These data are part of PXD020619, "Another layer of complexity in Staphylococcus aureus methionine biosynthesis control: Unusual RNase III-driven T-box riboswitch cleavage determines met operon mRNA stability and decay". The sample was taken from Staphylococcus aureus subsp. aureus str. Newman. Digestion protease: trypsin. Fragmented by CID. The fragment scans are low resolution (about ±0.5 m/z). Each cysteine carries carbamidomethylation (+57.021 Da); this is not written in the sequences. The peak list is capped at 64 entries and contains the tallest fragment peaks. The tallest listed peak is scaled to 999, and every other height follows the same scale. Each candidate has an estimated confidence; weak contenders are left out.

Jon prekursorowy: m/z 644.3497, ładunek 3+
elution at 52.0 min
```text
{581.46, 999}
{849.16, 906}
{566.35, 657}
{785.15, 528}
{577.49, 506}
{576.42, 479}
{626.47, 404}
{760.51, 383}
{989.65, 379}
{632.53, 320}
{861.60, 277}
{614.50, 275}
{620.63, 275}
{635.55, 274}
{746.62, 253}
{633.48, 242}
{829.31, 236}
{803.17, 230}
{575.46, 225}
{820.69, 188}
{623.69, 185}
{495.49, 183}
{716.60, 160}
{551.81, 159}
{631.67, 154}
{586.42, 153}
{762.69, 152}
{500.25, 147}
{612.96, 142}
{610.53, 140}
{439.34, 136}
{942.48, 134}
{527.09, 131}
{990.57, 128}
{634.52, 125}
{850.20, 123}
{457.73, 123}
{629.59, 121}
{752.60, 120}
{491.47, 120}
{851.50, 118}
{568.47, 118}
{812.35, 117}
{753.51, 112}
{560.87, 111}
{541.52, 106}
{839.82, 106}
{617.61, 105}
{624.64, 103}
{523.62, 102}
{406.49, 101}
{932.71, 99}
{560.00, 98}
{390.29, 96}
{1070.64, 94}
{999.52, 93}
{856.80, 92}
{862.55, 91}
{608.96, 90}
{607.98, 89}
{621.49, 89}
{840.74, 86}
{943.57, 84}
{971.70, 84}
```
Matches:
- AYGAHNNTLGATLAGEVK(+8)K(+8) (99%)
Elemental formula: C71[13C]12H135N21[15N]4O27 | Calculated monoisotopic mass: 1930.0243 Da | Precursor mass error: +1.5 ppm | Bonds covered: 11 of 18 | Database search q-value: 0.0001 | Protein match: Oligopeptidase F (NWMN_0870, A0A0H3KBV6) | Taxon: Staphylococcus aureus | Precursor neutral mass: 1930.027 Da
Peak labels: 849.16 y17++; 566.35 y17+++; 785.15 y15++; 577.49 b12-H2O++; 576.42 y5+; 760.51 y7+; 989.65 y10+; 861.60 y8+; 829.31 b8+; 820.69 y16++; 495.49 y10++; 716.60 y14++; 551.81 y11++; 500.25 b5+ or b10++; 942.48 b9+; 990.57 y10+ isotope; 932.71 y9+; 390.29 y3+; 1070.64 b11+; 999.52 b10+; 862.55 y8+ isotope; 943.57 b9+ isotope